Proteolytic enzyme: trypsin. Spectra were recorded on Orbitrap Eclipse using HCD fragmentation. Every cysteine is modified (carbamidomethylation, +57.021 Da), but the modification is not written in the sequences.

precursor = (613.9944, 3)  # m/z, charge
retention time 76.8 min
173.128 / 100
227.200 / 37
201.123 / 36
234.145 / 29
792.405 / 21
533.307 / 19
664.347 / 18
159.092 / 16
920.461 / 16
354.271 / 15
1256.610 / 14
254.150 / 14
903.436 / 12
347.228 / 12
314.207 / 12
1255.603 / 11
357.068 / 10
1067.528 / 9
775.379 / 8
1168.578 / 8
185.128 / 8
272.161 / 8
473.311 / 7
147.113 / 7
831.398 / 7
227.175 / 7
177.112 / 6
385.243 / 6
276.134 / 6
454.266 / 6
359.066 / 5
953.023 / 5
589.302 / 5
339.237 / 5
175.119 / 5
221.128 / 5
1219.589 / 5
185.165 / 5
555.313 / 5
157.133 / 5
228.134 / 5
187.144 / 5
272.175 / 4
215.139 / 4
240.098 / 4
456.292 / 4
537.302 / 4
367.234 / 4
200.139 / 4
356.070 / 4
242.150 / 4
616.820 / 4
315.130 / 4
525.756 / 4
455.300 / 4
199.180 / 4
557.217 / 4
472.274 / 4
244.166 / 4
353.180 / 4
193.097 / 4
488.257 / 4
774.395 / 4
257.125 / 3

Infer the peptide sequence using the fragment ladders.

Precursor m/z 613.9944, charge 3+, neutral mass 1838.961 Da.

Reading from the C-terminal end, the y series starts at water plus a proton (19.018):
y1 147.113: +128.095 = K
y2 234.145: +87.032 = S
y3 347.228: +113.083 = L/I
y4 533.307: +186.079 = W
y5 664.347: +131.040 = M
y6 792.405: +128.058 = Q
y7 920.461: +128.056 = Q
y8 1067.528: +147.067 = F
y9 1168.578: +101.050 = T
y10 1255.603: +87.025 = S
Going from the last y ion to the whole peptide (MH+): 584.37 = a stretch of undetermined residues

We read the b series from the N-terminus, starting from a proton (1.007):
b2 201.123: +200.116 = a gap that could be L/I + S, or T + V
b3 314.207: +113.084 = L/I
b4 385.243: +71.036 = A
b5 472.274: +87.031 = S

From b 472.274, y 1255.603 and the neutral mass: 113.10 = L/I

Partial sequence: [200.116]LASLSTFQQMWLSK. I and L are not distinguished.

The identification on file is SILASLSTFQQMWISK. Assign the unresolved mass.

200.116: SI, 200.116 by calculation
The whole peptide comes to 1838.960 Da, against 1838.961 measured.

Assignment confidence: almost certain
Fragment assignments:
a(2)	173.128
b(2)	201.123
y(2)	234.145
y(6)	792.405
y(4)	533.307
y(5)	664.347
immonium W	159.092
y(7)	920.461
y(10) isotope	1256.610
internal-LAS-H2O	254.150
y(7)-NH3	903.436
y(3)	347.228
b(3)	314.207
y(10)	1255.603
y(8)	1067.528
y(6)-NH3	775.379
y(9)	1168.578
internal-LA	185.128
internal-LAS	272.161
y(1)	147.113
internal-IL	227.175
b(4)	385.243
internal-FQ	276.134
b(5)-H2O	454.266
internal-LA-CO	157.133
b(4)-H2O	367.234
y(8)-NH3++	525.756
internal-IL-CO	199.180
b(5)	472.274
y(6)-H2O	774.395
internal-QQ	257.125